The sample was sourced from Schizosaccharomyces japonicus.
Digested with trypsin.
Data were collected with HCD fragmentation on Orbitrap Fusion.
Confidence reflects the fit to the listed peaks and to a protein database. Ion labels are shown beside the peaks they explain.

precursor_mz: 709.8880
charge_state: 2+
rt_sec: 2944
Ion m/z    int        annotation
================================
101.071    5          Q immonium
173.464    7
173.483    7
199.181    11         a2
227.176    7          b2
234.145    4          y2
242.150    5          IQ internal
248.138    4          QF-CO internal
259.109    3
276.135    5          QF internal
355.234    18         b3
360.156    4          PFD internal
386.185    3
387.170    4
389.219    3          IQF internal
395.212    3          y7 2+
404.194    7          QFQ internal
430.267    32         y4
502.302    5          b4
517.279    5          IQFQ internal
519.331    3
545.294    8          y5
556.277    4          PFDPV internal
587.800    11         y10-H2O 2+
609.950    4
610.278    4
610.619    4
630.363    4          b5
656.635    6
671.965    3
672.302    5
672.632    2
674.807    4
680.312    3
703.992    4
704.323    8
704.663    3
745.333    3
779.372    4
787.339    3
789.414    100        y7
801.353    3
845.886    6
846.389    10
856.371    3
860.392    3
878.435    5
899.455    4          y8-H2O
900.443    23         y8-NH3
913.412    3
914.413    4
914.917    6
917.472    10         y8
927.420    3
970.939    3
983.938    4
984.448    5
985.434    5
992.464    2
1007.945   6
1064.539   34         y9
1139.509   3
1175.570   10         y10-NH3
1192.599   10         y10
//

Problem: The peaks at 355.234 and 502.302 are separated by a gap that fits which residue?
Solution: The match is phenylalanine (F): gap 147.068, residue mass 147.068.

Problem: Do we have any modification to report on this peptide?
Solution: Negative.

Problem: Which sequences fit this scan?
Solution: IIQFQPFDPVSK
Probability: 99%